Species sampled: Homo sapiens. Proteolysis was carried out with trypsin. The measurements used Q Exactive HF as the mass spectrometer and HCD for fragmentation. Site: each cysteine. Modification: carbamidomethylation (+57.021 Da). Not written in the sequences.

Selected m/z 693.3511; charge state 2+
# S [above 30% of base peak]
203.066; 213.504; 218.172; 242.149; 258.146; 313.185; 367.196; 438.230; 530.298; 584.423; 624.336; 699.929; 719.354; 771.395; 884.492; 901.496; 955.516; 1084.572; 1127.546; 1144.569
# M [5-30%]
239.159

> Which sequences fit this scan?
* SDVEAIFSK[Acetyl]YGK - 0.98

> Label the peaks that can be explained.
203.066,b2+
367.196,y3+
624.336,y5+
771.395,y6+
884.492,y7+
955.516,y8+
1084.572,y9+

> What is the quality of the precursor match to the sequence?
The m/z calculates to 693.3510, so the error is +0.1 ppm.